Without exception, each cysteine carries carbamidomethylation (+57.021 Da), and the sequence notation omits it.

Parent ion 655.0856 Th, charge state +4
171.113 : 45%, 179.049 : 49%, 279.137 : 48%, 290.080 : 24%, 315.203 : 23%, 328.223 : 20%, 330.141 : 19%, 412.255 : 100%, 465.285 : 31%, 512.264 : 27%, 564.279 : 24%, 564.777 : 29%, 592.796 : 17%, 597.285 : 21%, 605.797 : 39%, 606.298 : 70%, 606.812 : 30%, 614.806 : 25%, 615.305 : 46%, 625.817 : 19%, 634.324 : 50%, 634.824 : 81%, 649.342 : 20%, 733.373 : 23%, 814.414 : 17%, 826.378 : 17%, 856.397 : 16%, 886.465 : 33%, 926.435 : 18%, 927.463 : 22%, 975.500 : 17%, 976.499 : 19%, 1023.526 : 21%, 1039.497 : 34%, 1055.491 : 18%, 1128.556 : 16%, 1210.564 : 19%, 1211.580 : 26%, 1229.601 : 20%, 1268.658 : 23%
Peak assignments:
b2: 171.11
y3: 315.20
int GSNA: 330.14
y4: 412.26
y10 2+: 512.26
y12-NH3 2+: 625.82
y12 2+: 634.32
y14 2+: 733.37
y9: 886.47
b10-CH4SO: 975.50
b10-CH4SO isotope: 976.50
y10: 1023.53
b10: 1039.50
Peptide call: IGSNALHM[Oxidation]AQLPTPFHSTSQAPPAK, probability 90%
Formula: C115H181N33O35S | Calculated monoisotopic mass: 2616.3119 Da | Mass error: +0.5 ppm | Intensity explained: 35% | Order not fixed by the main ion series: I1-G2, S3-Q10, P12-T13, P14-F15, S17-A21, P23-K25

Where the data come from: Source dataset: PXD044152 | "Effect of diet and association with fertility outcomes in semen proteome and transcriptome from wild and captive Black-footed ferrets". Sample source (organism): Mustela nigripes. Sample conditions: material: semen (pooled by diet group); method: C18 nanoLC 60 min, Orbitrap Exploris 480, data-dependent acquisition. Proteolysis: trypsin.